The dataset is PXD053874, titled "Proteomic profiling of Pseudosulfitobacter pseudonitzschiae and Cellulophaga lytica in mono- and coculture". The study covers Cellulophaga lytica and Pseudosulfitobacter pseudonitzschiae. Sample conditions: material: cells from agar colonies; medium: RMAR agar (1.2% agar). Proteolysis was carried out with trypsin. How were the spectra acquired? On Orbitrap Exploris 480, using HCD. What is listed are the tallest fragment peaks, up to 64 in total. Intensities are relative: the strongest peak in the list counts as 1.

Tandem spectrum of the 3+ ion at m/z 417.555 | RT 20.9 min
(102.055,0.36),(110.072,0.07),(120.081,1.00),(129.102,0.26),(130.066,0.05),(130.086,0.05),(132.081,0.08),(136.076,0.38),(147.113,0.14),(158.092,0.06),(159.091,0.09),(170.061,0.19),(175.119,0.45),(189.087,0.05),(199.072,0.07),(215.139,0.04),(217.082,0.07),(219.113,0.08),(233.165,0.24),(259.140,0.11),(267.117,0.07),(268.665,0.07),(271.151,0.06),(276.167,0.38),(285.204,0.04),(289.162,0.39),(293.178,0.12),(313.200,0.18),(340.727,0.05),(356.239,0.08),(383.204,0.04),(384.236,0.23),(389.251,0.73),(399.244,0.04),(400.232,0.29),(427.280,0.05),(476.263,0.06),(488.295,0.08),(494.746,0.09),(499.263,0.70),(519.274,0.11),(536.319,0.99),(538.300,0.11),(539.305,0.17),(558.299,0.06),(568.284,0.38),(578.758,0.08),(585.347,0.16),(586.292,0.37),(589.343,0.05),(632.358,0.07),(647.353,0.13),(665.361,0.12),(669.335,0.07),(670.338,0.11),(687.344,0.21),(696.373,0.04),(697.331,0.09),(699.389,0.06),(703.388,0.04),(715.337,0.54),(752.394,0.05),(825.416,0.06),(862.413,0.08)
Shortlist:
#1 RGVADSEFLTR (firm)
Modifications: none; Calculated mass: 1249.6415 Da; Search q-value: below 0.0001; Source protein: Outer membrane insertion C-terminal signal (Celly_1643, F0RAC3); Protein positions: 376-386; Order not fixed by the main ion series: R1-V3
Peak annotations:
immonium E 102.055
immonium F 120.081
y1-NH3 158.092
y1 175.119
int SE-CO 189.087
int SE-H2O 199.072
int LT 215.139
int SE 217.082
y2-NH3 259.140
y4++ 268.665
y2 276.167
a3 285.204
b3 313.200
a4 356.239
b4 384.236
y3 389.251
b5 499.263
y4 536.319
a6 558.299
b6-H2O 568.284
b6 586.292
y5-H2O 647.353
y5 665.361
a7 687.344
b7-H2O 697.331
b7 715.337
y6 752.394
b8 862.413